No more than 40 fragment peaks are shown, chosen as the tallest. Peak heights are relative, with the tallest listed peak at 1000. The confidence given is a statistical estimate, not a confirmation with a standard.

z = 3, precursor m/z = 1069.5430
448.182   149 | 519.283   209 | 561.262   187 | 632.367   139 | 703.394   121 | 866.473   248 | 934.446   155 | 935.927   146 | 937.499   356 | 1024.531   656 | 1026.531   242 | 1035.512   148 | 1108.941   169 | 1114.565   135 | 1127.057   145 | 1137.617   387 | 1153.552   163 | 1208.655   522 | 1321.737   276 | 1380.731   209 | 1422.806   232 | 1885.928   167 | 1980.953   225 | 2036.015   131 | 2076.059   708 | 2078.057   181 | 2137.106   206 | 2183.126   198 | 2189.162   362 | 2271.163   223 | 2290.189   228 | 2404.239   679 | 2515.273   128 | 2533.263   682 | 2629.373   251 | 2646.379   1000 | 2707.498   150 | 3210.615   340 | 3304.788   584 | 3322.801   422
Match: unassigned
Neutral mass: 3205.607 Da

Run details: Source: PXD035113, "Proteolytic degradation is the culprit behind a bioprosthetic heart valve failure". The specimen is from Homo sapiens. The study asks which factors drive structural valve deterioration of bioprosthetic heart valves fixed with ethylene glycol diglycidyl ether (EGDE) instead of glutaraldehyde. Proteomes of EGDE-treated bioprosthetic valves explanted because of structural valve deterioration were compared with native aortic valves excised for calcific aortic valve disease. Digest: trypsin. Which instrument? maXis.